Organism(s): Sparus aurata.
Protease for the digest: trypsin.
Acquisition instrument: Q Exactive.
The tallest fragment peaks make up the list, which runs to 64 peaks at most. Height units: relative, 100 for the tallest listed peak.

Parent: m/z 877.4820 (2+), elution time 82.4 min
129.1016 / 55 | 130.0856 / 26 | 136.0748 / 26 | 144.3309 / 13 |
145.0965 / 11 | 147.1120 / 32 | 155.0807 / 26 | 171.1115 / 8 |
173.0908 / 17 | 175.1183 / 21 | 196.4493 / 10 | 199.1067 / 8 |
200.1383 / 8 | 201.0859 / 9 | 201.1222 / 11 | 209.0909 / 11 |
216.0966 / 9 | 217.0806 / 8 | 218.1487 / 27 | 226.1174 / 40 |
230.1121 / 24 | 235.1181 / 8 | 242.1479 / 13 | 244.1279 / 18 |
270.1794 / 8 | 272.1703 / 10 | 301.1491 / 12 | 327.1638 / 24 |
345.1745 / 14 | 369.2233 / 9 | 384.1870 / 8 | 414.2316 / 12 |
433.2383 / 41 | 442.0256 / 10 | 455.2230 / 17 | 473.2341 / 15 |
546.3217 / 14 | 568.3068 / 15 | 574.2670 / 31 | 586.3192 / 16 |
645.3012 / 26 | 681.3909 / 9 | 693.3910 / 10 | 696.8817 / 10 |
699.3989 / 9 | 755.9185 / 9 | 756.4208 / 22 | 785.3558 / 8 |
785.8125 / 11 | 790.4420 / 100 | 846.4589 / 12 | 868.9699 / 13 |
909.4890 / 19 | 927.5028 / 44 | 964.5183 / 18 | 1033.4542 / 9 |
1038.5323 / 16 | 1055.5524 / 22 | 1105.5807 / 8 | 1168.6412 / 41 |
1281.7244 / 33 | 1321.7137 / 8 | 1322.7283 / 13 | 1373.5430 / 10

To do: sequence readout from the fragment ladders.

The precursor ion at m/z 877.4820 carries charge 2+, so its neutral mass is 1752.949 Da.

Start at 19.018 (water plus a proton) and follow the y series from the C-terminus:
y1 147.1120: +128.0942 = K
y2 218.1487: +71.0367 = A
y4 433.2383: +215.0896 = perhaps N + T, or Q + S (order unknown)
y5 546.3217: +113.0834 = L/I
y6 693.3910: +147.0693 = F
y7 790.4420: +97.0510 = P
y8 927.5028: +137.0608 = H
y9 1055.5524: +128.0496 = Q
y10 1168.6412: +113.0888 = L/I
y11 1281.7244: +113.0832 = L/I
End of the y ladder to MH+: 472.23 = a gap, not read here

b series, read from the N-terminus, beginning at a proton (1.007):
b2 173.0908: +172.0835 = perhaps A + T (order unknown)
b3 244.1279: +71.0371 = A
b4 345.1745: +101.0466 = T
b5 473.2341: +128.0596 = Q
b6 586.3192: +113.0851 = L/I
b7 699.3989: +113.0797 = L/I
b9 964.5183: +265.1194 = perhaps H + Q (order unknown)
b? 1321.7137: +357.1954 = a gap, not read here

What the steps support is (172.0835 Da)ATQLLQHPFL(215.0896 Da)AK; they leave the rest open. L = Leu or Ile.

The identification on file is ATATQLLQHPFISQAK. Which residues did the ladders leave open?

172.0835: AT, 172.085 by calculation
215.0896: SQ, 215.091 by calculation
The whole peptide comes to 1752.952 Da, against 1752.949 measured.

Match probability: 99%
Explained peaks: y1-H2O = 129.1016; y1-NH3 = 130.0856; a2 = 145.0965; y1 = 147.1120; b2-H2O = 155.0807; b2 = 173.0908; y2-H2O = 200.1383; y2-NH3 = 201.1222; int. SQ = 216.0966; y2 = 218.1487; b3-H2O = 226.1174; int. TQ = 230.1121; int. HP = 235.1181; int. QL = 242.1479; b3 = 244.1279; int. ATQ = 301.1491; b4-H2O = 327.1638; b4 = 345.1745; int. ATQL = 414.2316; y4 = 433.2383; b5-H2O = 455.2230; b5 = 473.2341; y5 = 546.3217; b6-H2O = 568.3068; b6 = 586.3192; b7-H2O = 681.3909; y6 = 693.3910; y12-NH3^2 = 696.8817; b7 = 699.3989; y13^2 = 755.9185; y7 = 790.4420; precursor-NH3^2 = 868.9699; y8-H2O = 909.4890; y8 = 927.5028; b9 = 964.5183; y9-NH3 = 1038.5323; y9 = 1055.5524; y10 = 1168.6412; y11 = 1281.7244; b12 = 1321.7137